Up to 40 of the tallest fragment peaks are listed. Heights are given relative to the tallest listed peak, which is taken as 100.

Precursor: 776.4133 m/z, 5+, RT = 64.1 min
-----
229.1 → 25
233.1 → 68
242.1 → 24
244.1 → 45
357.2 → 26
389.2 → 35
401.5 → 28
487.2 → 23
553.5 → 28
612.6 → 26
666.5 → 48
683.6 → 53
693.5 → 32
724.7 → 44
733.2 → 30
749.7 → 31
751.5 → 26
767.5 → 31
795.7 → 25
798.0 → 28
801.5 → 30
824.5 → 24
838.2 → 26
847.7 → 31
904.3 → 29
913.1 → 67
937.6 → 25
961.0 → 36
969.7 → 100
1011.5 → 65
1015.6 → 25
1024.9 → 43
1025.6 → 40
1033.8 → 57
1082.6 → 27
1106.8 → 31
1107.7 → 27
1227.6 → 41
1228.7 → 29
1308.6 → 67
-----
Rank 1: GGNVGINSFGFGGSNVHIILR(+10)PNTQPPPAPAPHATLPR(+10), 90%
Share of listed intensity explained: 22%
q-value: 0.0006
Organism: Homo sapiens
Fragment matches: b3 = 229.1; a5 = 357.2; y7^2 = 401.5; b7 = 612.6; y13^2 = 666.5; y7 = 801.5; y16^2 = 838.2; y9 or y18^2 = 969.7; y20^2 = 1082.6

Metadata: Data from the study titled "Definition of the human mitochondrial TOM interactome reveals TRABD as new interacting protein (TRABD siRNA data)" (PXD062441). Sample source (organism): Homo sapiens. Sample conditions: strain: HEK293 Flp-In T-REx; material: whole cell lysate; medium: SILAC DMEM high glucose with 10% dialyzed FBS; time: 72 h after siRNA transfection; silac mix: TRABD siRNA versus non-targeting siRNA. The proteins underwent trypsin digestion. Instrument = Orbitrap Ascend; fragmentation = HCD. Fragment m/z values are accurate only to about 0.5.